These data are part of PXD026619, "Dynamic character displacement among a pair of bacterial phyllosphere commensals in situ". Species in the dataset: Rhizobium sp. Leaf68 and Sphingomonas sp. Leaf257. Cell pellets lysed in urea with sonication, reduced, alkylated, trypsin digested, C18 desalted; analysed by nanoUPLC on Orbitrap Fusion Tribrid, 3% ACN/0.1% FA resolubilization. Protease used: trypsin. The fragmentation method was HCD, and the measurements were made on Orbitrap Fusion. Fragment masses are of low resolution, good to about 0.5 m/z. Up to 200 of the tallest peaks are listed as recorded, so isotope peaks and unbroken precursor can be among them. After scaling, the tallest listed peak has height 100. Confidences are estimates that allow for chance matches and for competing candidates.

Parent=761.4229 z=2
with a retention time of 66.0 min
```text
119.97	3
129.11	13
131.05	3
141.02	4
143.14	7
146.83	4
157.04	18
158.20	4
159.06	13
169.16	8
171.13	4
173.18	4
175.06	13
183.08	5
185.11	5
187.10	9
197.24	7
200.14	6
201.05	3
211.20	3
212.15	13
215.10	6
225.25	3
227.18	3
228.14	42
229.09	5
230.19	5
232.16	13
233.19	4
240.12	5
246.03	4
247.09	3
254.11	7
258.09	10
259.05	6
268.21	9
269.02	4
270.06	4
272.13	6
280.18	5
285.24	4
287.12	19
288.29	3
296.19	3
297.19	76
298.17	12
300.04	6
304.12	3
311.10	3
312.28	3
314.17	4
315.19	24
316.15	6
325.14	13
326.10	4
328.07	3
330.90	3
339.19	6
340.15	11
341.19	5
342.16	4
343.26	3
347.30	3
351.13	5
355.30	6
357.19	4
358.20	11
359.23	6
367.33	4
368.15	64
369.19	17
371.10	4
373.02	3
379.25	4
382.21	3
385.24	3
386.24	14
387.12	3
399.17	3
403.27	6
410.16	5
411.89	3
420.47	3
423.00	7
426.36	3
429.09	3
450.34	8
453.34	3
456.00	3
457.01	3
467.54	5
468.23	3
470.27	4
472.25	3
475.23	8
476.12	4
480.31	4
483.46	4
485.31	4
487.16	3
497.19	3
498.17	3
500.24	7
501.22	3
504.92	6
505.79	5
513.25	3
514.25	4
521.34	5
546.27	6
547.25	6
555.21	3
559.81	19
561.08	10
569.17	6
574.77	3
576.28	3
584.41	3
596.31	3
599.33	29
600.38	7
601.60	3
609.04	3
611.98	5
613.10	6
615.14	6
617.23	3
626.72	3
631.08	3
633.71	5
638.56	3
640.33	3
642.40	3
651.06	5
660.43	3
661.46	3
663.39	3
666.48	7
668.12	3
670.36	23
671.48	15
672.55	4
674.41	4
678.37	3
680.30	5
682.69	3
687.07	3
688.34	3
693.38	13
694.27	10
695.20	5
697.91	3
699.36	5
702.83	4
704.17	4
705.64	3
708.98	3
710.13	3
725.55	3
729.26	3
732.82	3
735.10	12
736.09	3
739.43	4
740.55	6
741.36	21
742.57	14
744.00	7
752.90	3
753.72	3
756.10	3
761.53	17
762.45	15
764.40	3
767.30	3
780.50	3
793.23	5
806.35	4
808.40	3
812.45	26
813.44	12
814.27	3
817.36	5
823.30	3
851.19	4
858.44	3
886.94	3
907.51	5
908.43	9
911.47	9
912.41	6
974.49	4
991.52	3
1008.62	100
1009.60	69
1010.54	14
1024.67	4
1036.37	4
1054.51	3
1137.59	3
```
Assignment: [+43.0058]-LASAQPVAAAPVVER (highly likely)
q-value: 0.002
Protein match: Uncharacterized protein (N4G62_15305, A0ABU5LTY7)
Position in protein: 72-86
Neutral mass: 1520.831 Da
Order not shown by the fragments: P11-V12
What each peak is: 129.11 is a1 | 157.04 is b1 | 175.06 is y1 | 200.14 is a2 | 228.14 is b2 | 287.12 is a3 or y2-NH3 | 297.19 is b3-H2O | 304.12 is y2 | 315.19 is b3 | 358.20 is a4 | 368.15 is b4-H2O | 369.19 is b4-H2O M+1 | 386.24 is b4 | 387.12 is b4 M+1 | 403.27 is y3 | 497.19 is b5-NH3 | 514.25 is b5 | 599.33 is y5 | 600.38 is y5 M+1 | 670.36 is y6 | 693.38 is b7-NH3 | 741.36 is y7 | 764.40 is b8-NH3 | 812.45 is y8 | 813.44 is y8 M+1 | 911.47 is y9 | 912.41 is y9 M+1 | 1008.62 is y10 | 1009.60 is y10 M+1